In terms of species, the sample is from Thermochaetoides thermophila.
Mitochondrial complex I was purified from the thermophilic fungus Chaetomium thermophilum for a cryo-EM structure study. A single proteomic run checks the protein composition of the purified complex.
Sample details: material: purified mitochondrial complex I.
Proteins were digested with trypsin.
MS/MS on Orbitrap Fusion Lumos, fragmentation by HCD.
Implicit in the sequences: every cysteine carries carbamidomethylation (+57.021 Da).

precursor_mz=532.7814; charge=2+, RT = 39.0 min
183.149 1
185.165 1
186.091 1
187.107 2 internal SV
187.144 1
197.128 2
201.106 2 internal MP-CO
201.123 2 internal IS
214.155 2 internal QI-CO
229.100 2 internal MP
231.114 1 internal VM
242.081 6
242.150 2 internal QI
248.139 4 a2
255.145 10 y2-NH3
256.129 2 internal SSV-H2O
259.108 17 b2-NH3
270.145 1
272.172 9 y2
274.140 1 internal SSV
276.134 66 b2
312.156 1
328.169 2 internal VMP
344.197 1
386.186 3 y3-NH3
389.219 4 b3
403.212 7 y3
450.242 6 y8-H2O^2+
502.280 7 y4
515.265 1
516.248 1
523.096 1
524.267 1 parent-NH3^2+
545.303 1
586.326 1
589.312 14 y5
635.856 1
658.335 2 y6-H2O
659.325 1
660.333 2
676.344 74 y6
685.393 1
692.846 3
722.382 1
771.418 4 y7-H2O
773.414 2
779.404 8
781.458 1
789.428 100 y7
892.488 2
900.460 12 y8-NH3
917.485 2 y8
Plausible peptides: {"FQISSVMPR": "firm, 99%"}
Chemical formula: C47H77N13O13S
Matched intensity: 89%
Cleavages seen: 7 of 8
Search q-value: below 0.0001
Order not fixed by the main ion series: P8-R9